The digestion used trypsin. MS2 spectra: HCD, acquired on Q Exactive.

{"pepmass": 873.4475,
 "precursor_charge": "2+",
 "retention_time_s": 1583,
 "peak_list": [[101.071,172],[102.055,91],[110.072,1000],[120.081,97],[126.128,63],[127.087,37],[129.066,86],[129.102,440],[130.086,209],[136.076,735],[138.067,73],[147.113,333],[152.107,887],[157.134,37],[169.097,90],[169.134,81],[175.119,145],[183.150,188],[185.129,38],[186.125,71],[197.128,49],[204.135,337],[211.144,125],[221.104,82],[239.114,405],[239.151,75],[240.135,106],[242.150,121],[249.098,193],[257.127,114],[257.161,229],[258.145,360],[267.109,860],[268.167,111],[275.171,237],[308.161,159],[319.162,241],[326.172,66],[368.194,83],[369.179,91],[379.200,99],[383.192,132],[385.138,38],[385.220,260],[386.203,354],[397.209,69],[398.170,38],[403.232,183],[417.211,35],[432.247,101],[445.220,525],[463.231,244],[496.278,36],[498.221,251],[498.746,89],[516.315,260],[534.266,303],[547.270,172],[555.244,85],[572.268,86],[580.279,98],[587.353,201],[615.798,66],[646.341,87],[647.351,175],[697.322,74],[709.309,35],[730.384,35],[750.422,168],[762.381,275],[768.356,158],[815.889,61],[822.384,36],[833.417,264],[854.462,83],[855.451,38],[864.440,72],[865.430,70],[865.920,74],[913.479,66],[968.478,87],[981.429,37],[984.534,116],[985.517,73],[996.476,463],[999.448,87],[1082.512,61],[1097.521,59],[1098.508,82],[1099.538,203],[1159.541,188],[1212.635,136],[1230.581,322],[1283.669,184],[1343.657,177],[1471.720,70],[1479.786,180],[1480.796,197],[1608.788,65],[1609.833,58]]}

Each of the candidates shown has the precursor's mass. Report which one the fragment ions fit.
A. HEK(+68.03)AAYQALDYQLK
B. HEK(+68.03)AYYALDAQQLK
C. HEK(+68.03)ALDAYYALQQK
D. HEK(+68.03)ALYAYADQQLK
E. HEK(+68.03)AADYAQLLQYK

The answer is C.

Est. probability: 99%
Peak annotations:
147.113	y1
275.171	y2
403.232	y3
516.315	y4
587.353	y5
750.422	y6
913.479	y7
1099.538	y9
1212.635	y10
1283.669	y11
1479.786	y12
267.109	b2
463.231	b3
534.266	b4
647.351	b5
762.381	b6
833.417	b7
417.211	b7++
996.476	b8
498.746	b8++
1159.541	b9
580.279	b9++
1230.581	b10
615.798	b10++
1343.657	b11
1471.720	b12
129.102	y1-H2O
130.086	y1-NH3
257.161	y2-H2O
258.145	y2-NH3
385.220	y3-H2O
386.203	y3-NH3
1082.512	y9-NH3
249.098	b2-H2O
445.220	b3-H2O
239.114	a2
864.440	precursor-H2O++
157.134	internal-AL-CO
185.129	internal-AL
242.150	internal-LQ
257.127	internal-QQ
268.167	internal-K(+68.03)A
308.161	internal-EK(+68.03)-H2O
326.172	internal-EK(+68.03)
379.200	internal-EK(+68.03)A-H2O
397.209	internal-EK(+68.03)A
398.170	internal-AYY
496.278	internal-K(+68.03)ALD
101.071	imm Q
102.055	imm E
110.072	imm H
136.076	imm Y
1480.796	y12 M+1